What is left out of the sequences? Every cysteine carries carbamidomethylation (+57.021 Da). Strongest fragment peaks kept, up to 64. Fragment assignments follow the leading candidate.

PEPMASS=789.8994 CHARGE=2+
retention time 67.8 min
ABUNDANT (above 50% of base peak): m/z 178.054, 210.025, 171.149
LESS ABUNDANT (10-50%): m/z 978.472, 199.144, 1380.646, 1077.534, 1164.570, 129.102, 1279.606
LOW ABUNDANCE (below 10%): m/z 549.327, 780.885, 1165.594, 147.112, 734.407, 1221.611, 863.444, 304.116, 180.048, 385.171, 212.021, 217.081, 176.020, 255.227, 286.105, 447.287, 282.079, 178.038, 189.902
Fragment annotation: 147.112 = y1 +K | 549.327 = y5 | 734.407 = y7 +NA | 863.444 = y8 +E | 978.472 = y9 +D | 1077.534 = y10 +V | 1164.570 = y11 +S | 1279.606 = y12 +D | 1380.646 = y13 +T | 199.144 = b2 +VV | 129.102 = y1-H2O | 171.149 = a2 | 780.885 = parent-H2O++ | 217.081 = internal-TD | 286.105 = internal-TDS-H2O | 304.116 = internal-TDS
Sequence: VVTDSVDENASTITK [0.99]
PTMs: none; Chemical formula: C65H111N17O28; Precursor error: +3.7 ppm; Matched intensity: 54%; Backbone bonds with an ion: 9 of 14; Measured neutral mass: 1577.784 Da

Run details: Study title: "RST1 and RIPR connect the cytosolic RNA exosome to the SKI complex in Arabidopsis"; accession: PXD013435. Organism of origin: Arabidopsis thaliana. Sample details: strain: Col-0; material: flower buds. Peptides were produced with trypsin as the protease. Measured on Q Exactive.